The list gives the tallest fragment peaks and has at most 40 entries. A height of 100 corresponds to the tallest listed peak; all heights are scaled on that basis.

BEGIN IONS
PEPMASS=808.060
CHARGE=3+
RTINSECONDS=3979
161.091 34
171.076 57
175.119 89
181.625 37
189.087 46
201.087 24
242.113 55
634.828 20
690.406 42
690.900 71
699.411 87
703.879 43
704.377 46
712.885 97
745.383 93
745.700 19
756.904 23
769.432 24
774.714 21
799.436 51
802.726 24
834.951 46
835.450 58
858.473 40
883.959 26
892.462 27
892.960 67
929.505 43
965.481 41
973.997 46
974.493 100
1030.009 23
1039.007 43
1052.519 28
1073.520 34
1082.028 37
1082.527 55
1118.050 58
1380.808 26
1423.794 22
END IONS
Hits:
1) TSASEYDMIPIRPGEEDTVRR (90%)
Modifications: none
Formula: C101H164N30O37S
Monoisotopic mass: 2421.1594 Da
Backbone bonds with an ion: 8 of 20
Measured neutral mass: 2421.158 Da
Peptide ends: one end was not made by the enzyme
Residues whose order the peaks leave open: T1-S2, S4-E5, P10-R20
Assignments: a2 161.091, b2-H2O 171.076, y1 175.119, b2 189.087, b3-H2O 242.113, y12-H2O++ 703.879, y12-NH3++ 704.377, y12++ 712.885, y13++ 769.432, y14++ 834.951, y14++ 13C 835.450, y15-NH3++ 883.959, y15++ 892.462, y16-NH3++ 965.481, y16++ 973.997, y16++ 13C 974.493, y17-NH3++ 1030.009, y18-NH3++ 1073.520, y18++ 1082.028, y18++ 13C 1082.527

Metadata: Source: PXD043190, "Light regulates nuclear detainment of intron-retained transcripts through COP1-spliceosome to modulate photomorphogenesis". Sampled organism(s): Arabidopsis thaliana. The sample: genotype: DCS3 overexpression (HA tag); treatment: immunoprecipitation bait DCS3 (HA tag). The proteins underwent trypsin digestion. Recorded with HCD fragmentation (instrument: Orbitrap Fusion).